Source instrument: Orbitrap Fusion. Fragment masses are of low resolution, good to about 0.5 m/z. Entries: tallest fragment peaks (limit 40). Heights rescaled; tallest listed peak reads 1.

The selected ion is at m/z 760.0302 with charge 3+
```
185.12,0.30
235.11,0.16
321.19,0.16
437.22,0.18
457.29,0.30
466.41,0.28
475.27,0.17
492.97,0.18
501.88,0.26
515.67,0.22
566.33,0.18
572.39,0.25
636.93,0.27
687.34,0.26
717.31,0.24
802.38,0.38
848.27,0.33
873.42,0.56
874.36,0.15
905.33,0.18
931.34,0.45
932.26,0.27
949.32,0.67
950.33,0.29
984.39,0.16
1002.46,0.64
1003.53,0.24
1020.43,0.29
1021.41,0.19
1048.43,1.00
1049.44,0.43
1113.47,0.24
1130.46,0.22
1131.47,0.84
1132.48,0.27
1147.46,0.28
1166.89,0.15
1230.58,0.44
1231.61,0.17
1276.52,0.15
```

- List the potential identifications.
  YR[Label:13C(6)15N(4)]EEEMTVVEEADDDK[Label:13C(6)15N(2)]K[Label:13C(6)15N(2)]R[Label:13C(6)15N(4)] (high)

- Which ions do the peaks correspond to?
  y1 = 185.12 | y2 = 321.19 | y7²⁺ = 437.22 | y3 = 457.29 | b7²⁺ = 475.27 | y8²⁺ = 501.88 | y9²⁺ = 566.33 | y4 = 572.39 | y5 = 687.34 | b5 = 717.31 | y6 = 802.38 | b6 = 848.27 | y7 = 873.42 | y7 M+1 = 874.36 | b7-H2O = 931.34 | b7-H2O M+1 = 932.26 | b7 = 949.32 | b7 M+1 = 950.33 | y8-H2O = 984.39 | y8 = 1002.46 | y8 M+1 = 1003.53 | a8 = 1020.43 | b8 = 1048.43 | b8 M+1 = 1049.44 | y9-H2O = 1113.47 | b9-NH3 = 1130.46 | y9 = 1131.47 | y9 M+1 = 1132.48 | b9 = 1147.46 | y10 = 1230.58 | y10 M+1 = 1231.61 | b10 = 1276.52

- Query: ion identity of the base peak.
  m/z 1048.43 corresponds to b8, i.e. the first 8 residues (YREEEMTV), charge 1+.

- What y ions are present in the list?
  y1, y2, y3, y4, y5, y6, y7, y8, y9 and y10.

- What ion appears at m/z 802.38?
  At m/z 802.38: y6, corresponding to the last 6 residues (DDDKKR), charge 1+.